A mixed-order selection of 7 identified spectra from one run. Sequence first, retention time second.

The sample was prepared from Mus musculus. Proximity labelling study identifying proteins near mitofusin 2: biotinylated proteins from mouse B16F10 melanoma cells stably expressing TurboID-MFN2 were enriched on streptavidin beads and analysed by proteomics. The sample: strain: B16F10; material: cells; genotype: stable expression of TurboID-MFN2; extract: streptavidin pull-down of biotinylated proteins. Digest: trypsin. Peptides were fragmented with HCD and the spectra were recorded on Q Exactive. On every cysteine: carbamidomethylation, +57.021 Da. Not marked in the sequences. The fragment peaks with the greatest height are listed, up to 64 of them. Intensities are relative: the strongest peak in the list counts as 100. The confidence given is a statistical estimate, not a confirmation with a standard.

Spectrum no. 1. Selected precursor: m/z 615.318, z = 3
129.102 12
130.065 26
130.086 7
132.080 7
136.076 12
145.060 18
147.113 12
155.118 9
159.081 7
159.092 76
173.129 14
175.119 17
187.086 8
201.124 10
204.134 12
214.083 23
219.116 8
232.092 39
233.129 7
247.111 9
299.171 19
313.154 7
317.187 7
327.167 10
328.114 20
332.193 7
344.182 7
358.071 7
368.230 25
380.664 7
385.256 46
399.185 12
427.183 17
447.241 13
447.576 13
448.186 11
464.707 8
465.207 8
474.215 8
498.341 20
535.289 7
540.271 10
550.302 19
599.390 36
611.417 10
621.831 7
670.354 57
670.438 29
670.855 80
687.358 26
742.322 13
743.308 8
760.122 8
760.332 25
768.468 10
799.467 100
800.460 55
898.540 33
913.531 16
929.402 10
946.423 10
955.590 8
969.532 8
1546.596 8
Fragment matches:
175.119	y1 +R
385.256	y3 +PL
498.341	y4 +L
599.390	y5 +T
670.438	y6 +A
799.467	y7 +E
898.540	y8 +V
247.111	b2 +M[Oxidation]V
448.186	b4 +NS
760.332	b7 +PNT
946.423	b8 +W
368.230	y3-NH3
742.322	b7-H2O
743.308	b7-NH3
219.116	a2
313.154	PNT internal
159.092	W immonium
Candidate: M[Oxidation]VNSPNTWVEATLPLR (confident, 99%)
Elution time: 42.3 minutes

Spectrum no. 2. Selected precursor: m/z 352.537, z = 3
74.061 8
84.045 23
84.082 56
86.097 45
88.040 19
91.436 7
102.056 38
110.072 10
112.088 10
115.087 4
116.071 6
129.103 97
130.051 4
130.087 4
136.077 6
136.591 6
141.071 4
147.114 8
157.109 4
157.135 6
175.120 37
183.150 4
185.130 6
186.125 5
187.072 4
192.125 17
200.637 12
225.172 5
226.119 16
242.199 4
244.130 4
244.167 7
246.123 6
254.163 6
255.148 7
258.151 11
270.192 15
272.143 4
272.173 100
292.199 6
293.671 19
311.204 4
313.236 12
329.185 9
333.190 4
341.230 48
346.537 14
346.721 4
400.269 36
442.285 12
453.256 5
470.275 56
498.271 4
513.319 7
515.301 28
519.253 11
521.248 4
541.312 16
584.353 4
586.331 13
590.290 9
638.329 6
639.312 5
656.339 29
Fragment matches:
175.120	y1 +R
272.173	y2 +P
136.591	y2++
400.269	y3 +K
200.637	y3++
515.301	y4 +D
258.151	y4++
586.331	y5 +A
293.671	y5++
270.192	b2 +RL
341.230	b3 +A
470.275	b4 +E
541.312	b5 +A
656.339	b6 +D
157.109	y1-H2O
254.163	y2-H2O
255.148	y2-NH3
192.125	y3-NH3++
498.271	y4-NH3
638.329	b6-H2O
639.312	b6-NH3
242.199	a2
313.236	a3
513.319	a5
346.537	prec-H2O+++
157.135	LA-CO internal
185.130	LA internal
187.072	AD internal
244.130	DK internal
84.045	E-H2O immonium
84.082	K-NH3 immonium
86.097	L/I immonium
88.040	D immonium
102.056	E immonium
112.088	R-NH3 immonium
Candidate: RLAEADKPR (confident, 99%)
Elution time: 12.2 minutes

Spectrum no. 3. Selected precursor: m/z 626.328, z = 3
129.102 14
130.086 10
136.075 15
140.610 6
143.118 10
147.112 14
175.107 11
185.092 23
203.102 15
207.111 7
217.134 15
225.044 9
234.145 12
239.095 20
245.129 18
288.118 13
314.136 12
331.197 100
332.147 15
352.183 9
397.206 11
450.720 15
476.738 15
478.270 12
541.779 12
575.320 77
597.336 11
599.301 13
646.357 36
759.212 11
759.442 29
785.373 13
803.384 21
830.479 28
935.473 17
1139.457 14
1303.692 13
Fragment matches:
147.112	y1 +K
234.145	y2 +S
331.197	y3 +P
478.270	y4 +F
575.320	y5 +P
646.357	y6 +A
759.442	y7 +L
830.479	y8 +A
203.102	b2 +TT
332.147	b3 +E
803.384	b8
129.102	y1-H2O
130.086	y1-NH3
185.092	b2-H2O
314.136	b3-H2O
599.301	b6-H2O
785.373	b8-H2O
175.107	a2
217.134	PF-CO internal
245.129	PF internal
288.118	TAD internal
597.336	PFALAP internal
Candidate: TTELATADPFALAPFPSK (confident, 99%)
Elution time: 45.0 minutes

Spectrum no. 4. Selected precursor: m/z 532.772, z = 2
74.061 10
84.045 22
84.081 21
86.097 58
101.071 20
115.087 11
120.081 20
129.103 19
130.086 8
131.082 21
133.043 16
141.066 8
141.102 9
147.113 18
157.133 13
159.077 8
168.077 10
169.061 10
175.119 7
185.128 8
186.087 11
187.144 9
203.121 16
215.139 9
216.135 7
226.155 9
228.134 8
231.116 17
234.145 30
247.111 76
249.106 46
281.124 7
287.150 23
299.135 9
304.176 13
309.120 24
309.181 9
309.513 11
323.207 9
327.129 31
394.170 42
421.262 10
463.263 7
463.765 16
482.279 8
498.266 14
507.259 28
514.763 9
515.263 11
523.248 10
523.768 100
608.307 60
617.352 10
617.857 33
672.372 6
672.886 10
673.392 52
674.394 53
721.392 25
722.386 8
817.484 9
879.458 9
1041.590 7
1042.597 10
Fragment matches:
147.113	y1 +K
234.145	y2 +S
507.259	y4 +LC
608.307	y5 +T
721.392	y6 +L
879.458	y8 +GT
186.087	b2 +QG
129.103	y1-H2O
130.086	y1-NH3
216.135	y2-H2O
168.077	b2-H2O
169.061	b2-NH3
327.129	b4-NH3
101.071	a1
523.768	prec-H2O++
74.061	T immonium
84.045	Q-NH3 immonium
84.081	K-NH3 immonium
86.097	L/I immonium
133.043	C(cam) immonium
Candidate: QGGTLTLCSK (confident, 99%)
Elution time: 22.6 minutes

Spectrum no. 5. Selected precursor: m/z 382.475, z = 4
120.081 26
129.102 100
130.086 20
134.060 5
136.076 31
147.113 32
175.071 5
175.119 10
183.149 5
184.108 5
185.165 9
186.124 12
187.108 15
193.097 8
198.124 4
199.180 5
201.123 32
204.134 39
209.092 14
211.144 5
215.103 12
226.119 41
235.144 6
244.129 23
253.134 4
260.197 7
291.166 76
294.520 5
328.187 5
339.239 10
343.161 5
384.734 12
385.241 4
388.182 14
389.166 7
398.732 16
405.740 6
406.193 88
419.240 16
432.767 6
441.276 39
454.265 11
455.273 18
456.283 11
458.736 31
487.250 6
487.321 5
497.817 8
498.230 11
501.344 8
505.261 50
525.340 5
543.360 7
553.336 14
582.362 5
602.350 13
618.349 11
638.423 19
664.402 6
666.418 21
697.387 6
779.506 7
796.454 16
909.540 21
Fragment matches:
147.113	y1 +K
204.134	y2 +G
291.166	y3 +S
406.193	y4 +D
505.261	y5 +V
253.134	y5++
618.349	y6 +I
244.129	b2 +DK
454.265	b4 +PL
582.362	b5 +K
697.387	b6 +D
796.454	b7 +V
398.732	b7++
909.540	b8 +I
455.273	b8++
129.102	y1-H2O
130.086	y1-NH3
186.124	y2-H2O
187.108	y2-NH3
388.182	y4-H2O
389.166	y4-NH3
487.250	y5-H2O
226.119	b2-H2O
183.149	PL-CO internal
211.144	PL internal
215.103	DV internal
328.187	DVI internal
339.239	KPL internal
456.283	LKDV internal
553.336	PLKDV internal
666.418	PLKDVI internal
Candidate: DKPLKDVIIVDSGK (confident, 99%)
Elution time: 28.1 minutes

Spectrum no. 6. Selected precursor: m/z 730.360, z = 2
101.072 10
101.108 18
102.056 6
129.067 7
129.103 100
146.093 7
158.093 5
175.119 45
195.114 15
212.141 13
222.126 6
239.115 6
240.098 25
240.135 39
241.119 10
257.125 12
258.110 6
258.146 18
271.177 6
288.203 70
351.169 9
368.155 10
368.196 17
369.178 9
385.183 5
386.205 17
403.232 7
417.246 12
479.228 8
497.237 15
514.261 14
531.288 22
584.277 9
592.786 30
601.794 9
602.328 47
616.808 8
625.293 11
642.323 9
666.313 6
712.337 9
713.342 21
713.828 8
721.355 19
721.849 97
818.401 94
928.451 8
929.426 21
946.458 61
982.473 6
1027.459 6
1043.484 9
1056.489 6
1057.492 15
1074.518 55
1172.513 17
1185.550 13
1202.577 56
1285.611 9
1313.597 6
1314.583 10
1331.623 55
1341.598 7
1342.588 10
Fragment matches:
175.119	y1 +R
288.203	y2 +L
417.246	y3 +E
531.288	y4 +N
602.328	y5 +A
818.401	y7 +SE
946.458	y8 +Q
1074.518	y9 +Q
1202.577	y10 +Q
601.794	y10++
1331.623	y11 +E
666.313	y11++
258.146	b2 +KE
386.205	b3 +Q
514.261	b4 +Q
642.323	b5 +Q
929.426	b8 +SEA
1043.484	b9 +N
1172.513	b10 +E
1285.611	b11 +L
158.093	y1-NH3
271.177	y2-NH3
928.451	y8-H2O
1057.492	y9-NH3
1185.550	y10-NH3
592.786	y10-H2O++
1313.597	y11-H2O
1314.583	y11-NH3
240.135	b2-H2O
241.119	b2-NH3
368.196	b3-H2O
369.178	b3-NH3
497.237	b4-NH3
625.293	b5-NH3
712.337	b6-NH3
101.108	a1
721.355	prec-H2O++
721.849	prec-NH3++
240.098	EQ-H2O internal
257.125	QQ internal
258.110	EQ internal
385.183	QQQ internal
101.072	Q immonium
102.056	E immonium
Candidate: KEQQQSEANELR (confident, 99%)
Elution time: 15.7 minutes

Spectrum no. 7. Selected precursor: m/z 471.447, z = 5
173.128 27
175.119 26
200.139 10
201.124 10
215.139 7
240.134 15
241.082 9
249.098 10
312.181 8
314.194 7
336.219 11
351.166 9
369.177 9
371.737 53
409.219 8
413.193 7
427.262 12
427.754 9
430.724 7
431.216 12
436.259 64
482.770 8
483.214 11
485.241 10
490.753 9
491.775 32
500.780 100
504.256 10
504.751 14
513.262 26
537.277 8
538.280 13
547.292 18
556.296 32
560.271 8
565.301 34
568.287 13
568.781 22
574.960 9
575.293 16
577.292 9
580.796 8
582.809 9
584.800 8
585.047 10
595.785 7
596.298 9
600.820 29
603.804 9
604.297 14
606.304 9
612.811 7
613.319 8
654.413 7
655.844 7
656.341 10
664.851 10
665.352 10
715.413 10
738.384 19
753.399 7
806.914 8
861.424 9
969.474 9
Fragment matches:
175.119	y1 +R
336.219	y5++
371.737	y6++ +A
436.259	y7++ +E
500.780	y8++ +E
565.301	y9++ +E
600.820	y10++ +A
664.851	y11++ +Q
738.384	y12++ +F
806.914	y13++ +H
538.280	y13+++
513.262	b8++
577.292	b9++ +Q
612.811	b10++ +A
314.194	y2-NH3
491.775	y8-H2O++
556.296	y9-H2O++
655.844	y11-H2O++
656.341	y11-NH3++
240.134	b2-NH3
369.177	b3-NH3
596.298	b5-NH3
861.424	b7-NH3
430.724	b7-H2O++
431.216	b7-NH3++
504.256	b8-H2O++
504.751	b8-NH3++
568.287	b9-H2O++
568.781	b9-NH3++
603.804	b10-H2O++
604.297	b10-NH3++
413.193	QHF internal
665.352	y11++ isotope
Candidate: QKENIQHFQAEEEANLLRR (confident, 99%)
Elution time: 30.4 minutes